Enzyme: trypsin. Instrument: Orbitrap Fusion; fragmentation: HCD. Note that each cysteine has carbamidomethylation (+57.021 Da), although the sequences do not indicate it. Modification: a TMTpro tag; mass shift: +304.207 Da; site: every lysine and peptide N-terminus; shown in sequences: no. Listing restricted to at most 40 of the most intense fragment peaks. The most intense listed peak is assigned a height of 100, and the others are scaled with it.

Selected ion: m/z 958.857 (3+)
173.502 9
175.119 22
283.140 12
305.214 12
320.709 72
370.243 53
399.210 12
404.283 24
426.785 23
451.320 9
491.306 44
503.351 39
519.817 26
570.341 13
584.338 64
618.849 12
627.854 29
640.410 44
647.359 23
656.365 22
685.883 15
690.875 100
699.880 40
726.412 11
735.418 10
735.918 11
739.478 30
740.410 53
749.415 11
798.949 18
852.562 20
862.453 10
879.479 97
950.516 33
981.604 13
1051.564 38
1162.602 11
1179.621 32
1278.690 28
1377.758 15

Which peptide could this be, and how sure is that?
* VVHVLEGESGSVVVQTAPGQVVSHR: fairly confident

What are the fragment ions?
175.119 → y_1
283.140 → int(PGQ)
305.214 → tag ion
320.709 → b_3^2
370.243 → b_4^2
399.210 → y_3
404.283 → b_1
426.785 → b_5^2
491.306 → b_6^2
503.351 → b_2
519.817 → b_7^2
584.338 → b_8^2
618.849 → b_9-18^2
627.854 → b_9^2
640.410 → b_3
647.359 → b_10-18^2
656.365 → b_10^2
690.875 → b_11-18^2
699.880 → b_11^2
739.478 → b_4
740.410 → b_12-18^2
749.415 → b_12^2
798.949 → b_13^2
852.562 → b_5
862.453 → y_8-17
879.479 → y_8
950.516 → y_9
981.604 → b_6
1051.564 → y_10
1162.602 → y_11-17
1179.621 → y_11
1278.690 → y_12
1377.758 → y_13

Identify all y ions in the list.
y1, y3, y8, y9, y10, y11, y12 and y13.

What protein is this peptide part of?
Hyaluronan and proteoglycan link protein 4 (Hapln4, A0ABK0LGA2), residues 146 to 170.